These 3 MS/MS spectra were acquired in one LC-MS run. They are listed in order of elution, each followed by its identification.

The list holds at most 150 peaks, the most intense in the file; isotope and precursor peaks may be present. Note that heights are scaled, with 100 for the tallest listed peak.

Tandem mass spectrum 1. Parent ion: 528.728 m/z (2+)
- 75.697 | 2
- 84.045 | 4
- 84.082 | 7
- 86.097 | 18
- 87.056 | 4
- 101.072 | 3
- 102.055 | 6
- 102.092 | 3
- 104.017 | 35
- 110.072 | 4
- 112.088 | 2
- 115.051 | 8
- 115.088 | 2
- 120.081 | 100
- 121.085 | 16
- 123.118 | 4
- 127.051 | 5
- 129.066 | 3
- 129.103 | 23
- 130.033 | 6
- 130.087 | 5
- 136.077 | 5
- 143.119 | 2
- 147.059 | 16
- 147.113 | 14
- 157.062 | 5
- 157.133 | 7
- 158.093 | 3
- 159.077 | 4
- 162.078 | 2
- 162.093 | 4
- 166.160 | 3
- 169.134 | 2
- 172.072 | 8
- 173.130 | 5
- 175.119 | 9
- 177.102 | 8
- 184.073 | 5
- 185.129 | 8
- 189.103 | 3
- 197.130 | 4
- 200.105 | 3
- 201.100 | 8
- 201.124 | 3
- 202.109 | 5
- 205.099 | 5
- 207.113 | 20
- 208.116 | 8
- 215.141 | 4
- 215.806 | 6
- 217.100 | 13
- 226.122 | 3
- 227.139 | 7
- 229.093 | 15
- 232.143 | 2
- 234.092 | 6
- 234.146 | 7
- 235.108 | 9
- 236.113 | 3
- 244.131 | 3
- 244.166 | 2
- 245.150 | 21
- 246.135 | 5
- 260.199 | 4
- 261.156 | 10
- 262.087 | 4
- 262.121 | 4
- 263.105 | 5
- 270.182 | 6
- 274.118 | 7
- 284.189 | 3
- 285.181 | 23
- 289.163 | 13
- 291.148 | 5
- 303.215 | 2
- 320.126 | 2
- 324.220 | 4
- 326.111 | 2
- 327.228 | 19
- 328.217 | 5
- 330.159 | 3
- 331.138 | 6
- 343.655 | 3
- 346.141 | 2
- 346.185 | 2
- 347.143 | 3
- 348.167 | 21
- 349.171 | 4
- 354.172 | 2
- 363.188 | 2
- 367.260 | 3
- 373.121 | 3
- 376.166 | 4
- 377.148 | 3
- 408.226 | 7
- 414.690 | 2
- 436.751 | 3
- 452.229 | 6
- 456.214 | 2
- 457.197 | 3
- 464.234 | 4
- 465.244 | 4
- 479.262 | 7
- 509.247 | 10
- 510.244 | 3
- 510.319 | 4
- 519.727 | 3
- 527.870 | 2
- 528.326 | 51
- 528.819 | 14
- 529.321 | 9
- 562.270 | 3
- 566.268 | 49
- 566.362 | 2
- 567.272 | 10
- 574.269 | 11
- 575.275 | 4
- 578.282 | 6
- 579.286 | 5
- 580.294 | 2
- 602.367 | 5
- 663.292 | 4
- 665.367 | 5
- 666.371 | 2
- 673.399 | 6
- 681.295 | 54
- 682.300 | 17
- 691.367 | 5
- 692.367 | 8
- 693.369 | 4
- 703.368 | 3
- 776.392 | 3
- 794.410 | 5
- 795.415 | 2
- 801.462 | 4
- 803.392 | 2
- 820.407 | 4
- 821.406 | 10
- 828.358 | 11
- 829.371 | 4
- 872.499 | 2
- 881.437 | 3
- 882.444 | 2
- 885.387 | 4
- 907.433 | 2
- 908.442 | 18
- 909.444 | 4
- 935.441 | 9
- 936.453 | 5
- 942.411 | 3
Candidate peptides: {"GGGGFDGGYGGR": "99%"}
Fragment annotation: a2 = 87.056, immonium R-NH3 = 112.088, b2 = 115.051, immonium F = 120.081, immonium F iso1 = 121.085, immonium Y = 136.077, y1-NH3 = 158.093, b3 = 172.072, y1 = 175.119, a4 = 201.100, b4 = 229.093, y2 = 232.143, int. GGF = 262.121, y3 = 289.163, int. GFD = 320.126, a5 = 348.167, a5 iso1 = 349.171, b5 = 376.166, int. GGFD = 377.148, y8++ = 414.690, y4 = 452.229, y5 = 509.247, prec-H2O++ = 519.727, y6 = 566.268, y6 iso1 = 567.272, y7-H2O = 663.292, y7 = 681.295, y7 iso1 = 682.300, y8 = 828.358, y9 = 885.387, y10 = 942.411
Further peaks fit a co-eluting peptide: FSELNTESK [z=2] - y1 = 147.113, y2 = 234.146, b2 = 235.108, y3 = 363.188, y4 = 464.234, y5 = 578.282, y6 = 691.367, y7 = 820.407, y8 = 907.433

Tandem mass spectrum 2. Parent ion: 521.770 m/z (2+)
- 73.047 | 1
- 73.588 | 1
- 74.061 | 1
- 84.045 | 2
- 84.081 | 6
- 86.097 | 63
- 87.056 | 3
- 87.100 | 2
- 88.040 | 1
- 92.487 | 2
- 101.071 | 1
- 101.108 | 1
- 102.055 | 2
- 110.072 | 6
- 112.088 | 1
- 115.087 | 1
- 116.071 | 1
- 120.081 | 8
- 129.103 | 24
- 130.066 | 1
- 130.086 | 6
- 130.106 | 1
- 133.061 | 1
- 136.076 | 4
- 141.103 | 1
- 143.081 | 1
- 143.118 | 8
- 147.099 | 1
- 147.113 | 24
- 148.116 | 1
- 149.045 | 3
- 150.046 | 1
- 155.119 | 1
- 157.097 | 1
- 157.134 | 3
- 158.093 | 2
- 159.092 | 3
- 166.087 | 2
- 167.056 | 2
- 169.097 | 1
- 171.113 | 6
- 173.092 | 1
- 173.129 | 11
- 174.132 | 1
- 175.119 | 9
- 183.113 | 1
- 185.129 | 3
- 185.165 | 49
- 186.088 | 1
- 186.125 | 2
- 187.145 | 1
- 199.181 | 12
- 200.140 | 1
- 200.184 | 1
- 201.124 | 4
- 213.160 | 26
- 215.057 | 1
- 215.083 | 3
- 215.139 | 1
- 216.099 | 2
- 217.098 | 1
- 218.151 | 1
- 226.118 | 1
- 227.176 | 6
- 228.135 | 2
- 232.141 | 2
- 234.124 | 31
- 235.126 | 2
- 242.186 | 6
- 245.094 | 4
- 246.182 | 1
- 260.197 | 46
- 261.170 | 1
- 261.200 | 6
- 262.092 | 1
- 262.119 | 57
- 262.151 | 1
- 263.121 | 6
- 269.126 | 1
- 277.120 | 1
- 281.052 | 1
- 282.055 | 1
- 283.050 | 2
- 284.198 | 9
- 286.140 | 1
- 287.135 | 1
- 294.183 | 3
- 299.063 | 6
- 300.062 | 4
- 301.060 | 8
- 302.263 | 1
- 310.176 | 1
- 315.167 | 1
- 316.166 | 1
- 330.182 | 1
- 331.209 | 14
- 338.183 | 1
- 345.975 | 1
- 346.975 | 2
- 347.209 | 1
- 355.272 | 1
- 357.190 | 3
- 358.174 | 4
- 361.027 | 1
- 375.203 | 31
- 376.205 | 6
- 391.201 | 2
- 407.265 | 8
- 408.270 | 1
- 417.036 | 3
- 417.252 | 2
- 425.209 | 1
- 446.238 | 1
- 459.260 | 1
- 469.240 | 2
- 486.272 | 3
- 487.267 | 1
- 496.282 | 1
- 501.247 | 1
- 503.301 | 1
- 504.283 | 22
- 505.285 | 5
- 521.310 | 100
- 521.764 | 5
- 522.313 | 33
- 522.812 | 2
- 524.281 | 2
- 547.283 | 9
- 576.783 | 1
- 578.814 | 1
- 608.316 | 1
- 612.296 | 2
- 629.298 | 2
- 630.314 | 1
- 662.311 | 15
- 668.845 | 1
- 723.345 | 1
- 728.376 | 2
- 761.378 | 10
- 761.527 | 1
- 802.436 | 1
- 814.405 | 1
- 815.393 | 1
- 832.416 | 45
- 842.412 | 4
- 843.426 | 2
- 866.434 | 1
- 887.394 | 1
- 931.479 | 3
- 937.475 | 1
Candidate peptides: {"SLNVQYYR": "90%"}
Fragment annotation: immonium Q-NH3 = 84.045, immonium L/I = 86.097, immonium N = 87.056, immonium L/I iso1 = 87.100, immonium Q = 101.071, immonium R-NH3 = 112.088, immonium Y = 136.076, y1-NH3 = 158.093, a2 = 173.129, a2 iso1 = 174.132, y1 = 175.119, b2-H2O = 183.113, b2 = 201.124, b3 = 315.167, y2 = 338.183, y3 = 501.247, b5-H2O = 524.281, y5 = 728.376, y6 = 842.412

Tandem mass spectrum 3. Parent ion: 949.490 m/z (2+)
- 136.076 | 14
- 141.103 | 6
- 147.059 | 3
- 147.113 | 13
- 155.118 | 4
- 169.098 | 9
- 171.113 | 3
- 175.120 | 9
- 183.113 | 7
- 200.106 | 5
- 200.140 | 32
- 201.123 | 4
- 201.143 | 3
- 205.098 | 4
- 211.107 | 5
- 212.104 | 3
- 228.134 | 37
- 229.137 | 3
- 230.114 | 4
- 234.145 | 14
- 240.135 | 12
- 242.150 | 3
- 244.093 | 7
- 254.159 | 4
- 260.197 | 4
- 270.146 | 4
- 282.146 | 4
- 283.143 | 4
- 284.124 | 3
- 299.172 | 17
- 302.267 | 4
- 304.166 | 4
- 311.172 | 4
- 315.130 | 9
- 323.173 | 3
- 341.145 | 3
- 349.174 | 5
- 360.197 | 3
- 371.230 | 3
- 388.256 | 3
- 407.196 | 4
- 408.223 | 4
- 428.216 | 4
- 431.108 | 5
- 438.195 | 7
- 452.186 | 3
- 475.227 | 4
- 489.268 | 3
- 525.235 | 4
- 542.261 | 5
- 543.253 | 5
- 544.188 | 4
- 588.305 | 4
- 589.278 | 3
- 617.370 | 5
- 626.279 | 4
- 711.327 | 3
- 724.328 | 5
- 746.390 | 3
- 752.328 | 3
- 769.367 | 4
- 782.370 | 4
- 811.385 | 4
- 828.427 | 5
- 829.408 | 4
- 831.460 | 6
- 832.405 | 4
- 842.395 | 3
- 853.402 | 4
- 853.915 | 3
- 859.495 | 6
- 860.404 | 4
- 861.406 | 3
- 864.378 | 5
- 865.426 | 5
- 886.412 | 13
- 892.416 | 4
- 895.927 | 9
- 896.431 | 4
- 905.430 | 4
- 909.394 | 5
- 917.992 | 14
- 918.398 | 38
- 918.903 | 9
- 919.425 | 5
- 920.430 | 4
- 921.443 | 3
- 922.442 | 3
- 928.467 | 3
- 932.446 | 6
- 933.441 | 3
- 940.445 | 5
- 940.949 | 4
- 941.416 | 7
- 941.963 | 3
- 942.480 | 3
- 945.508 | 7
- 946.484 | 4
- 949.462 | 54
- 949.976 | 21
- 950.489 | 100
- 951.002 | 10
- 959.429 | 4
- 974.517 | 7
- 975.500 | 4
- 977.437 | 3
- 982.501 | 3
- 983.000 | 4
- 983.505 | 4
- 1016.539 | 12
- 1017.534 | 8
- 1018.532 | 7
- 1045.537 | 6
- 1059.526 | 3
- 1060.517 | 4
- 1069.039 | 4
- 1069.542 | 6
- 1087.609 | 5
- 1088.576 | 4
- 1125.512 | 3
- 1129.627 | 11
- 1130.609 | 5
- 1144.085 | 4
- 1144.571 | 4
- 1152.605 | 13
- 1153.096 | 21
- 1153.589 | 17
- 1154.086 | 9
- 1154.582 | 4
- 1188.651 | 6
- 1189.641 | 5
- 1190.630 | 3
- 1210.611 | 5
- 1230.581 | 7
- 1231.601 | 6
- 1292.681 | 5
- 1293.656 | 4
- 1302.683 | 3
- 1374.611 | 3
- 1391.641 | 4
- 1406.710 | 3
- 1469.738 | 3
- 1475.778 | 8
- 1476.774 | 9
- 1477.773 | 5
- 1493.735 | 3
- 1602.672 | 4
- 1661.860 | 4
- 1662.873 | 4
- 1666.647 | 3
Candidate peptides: {"FGVTSNYLANSDQIQIK": "90%"}
Fragment annotation: immonium Y = 136.076, y1 = 147.113, b2 = 205.098, y2 = 260.197, b3 = 304.166, y3-NH3 = 371.230, y3 = 388.256, b7-NH3 = 752.328, y7 = 831.460, y8-NH3 = 928.467, y8 = 945.508, y9 = 1016.539, y9 iso1 = 1017.534, y9 iso2 = 1018.532, y10 = 1129.627, y11 = 1292.681

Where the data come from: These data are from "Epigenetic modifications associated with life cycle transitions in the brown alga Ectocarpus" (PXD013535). Organism: Ectocarpus siliculosus. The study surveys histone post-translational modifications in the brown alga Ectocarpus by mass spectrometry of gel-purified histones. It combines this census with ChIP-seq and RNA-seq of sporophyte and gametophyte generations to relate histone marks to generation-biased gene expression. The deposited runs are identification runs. Recorded for this sample: strain: Ec32; material: histones from isolated nuclei; extract: acid-extracted histones, SDS-PAGE gel band, protease digest. Enzyme: trypsin. Setup: Q Exactive HF-X, HCD.